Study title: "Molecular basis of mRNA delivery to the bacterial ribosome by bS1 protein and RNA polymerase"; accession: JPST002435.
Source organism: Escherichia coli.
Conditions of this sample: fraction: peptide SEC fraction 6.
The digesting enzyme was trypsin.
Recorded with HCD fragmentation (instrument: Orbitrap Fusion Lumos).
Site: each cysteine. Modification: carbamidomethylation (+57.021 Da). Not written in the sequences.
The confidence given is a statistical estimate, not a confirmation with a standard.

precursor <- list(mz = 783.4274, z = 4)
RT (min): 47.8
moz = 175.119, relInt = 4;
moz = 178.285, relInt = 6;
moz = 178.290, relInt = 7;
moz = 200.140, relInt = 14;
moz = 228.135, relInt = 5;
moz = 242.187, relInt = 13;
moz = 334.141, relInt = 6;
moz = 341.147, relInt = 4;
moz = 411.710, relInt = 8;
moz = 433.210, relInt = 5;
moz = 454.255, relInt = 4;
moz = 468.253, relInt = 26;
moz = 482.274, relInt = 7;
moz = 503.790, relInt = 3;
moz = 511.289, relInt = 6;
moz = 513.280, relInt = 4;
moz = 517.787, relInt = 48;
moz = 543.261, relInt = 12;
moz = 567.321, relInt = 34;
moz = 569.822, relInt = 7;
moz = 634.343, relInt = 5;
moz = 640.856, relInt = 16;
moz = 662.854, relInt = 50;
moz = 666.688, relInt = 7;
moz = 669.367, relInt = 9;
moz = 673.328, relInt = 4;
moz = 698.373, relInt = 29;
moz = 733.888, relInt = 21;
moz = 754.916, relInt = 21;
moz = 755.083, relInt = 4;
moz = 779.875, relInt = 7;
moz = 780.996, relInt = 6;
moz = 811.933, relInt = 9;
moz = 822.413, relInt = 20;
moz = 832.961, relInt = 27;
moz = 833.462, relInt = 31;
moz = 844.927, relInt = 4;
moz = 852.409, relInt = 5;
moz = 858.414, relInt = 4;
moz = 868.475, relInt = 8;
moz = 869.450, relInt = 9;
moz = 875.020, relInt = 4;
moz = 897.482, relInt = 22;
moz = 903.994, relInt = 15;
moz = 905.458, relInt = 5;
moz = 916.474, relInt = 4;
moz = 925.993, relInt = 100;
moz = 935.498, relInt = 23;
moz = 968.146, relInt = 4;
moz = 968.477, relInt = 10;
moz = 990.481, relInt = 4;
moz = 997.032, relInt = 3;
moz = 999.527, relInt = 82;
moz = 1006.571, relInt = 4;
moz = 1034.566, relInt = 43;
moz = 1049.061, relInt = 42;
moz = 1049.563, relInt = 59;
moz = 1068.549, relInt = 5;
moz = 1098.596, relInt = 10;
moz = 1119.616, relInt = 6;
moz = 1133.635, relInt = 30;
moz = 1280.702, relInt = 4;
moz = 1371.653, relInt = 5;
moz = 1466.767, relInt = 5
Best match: DRPLPQDLVVFGEVGLAGEIRPVPSGQER
Estimated confidence: 99%
Alternative assignments: -
Monoisotopic mass: 3129.6571 Da
Mass error: +7.5 ppm
Intensity explained: 85%
Bond coverage: 17 of 28
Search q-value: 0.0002
Observed mass: 3129.680 Da
Order not shown by the fragments: D1-L4, P5-D7, V14-G15, P22-V23, P24-E28
Labelled peaks:
925.993  y18^2+
999.527  y19^2+
1049.563  y20^2+ isotope
662.854  y12^2+
517.787  b9^2+
1034.566  b9
1049.061  y20^2+
567.321  b10^2+
833.462  y16^2+ isotope
1133.635  b10
698.373  y13^2+
832.961  y16^2+
468.253  b8^2+
935.498  b8
897.482  y17^2+
733.888  b13^2+
754.916  y14^2+
822.413  b7
640.856  b11^2+
903.994  b17^2+
1098.596  y21^2+
811.933  b15^2+
869.450  y8
669.367  b12^2+
411.710  b7^2+
868.475  b16^2+
569.822  y10^2+
666.688  y19^3+
482.274  b4
334.141  internal FGE
634.343  y11^2+
1466.767  b13
433.210  internal VFGE
341.147  internal PQD
1006.571  a9
175.119  y1
513.280  y9^2+
1280.702  b11
673.328  y6
997.032  b19^2+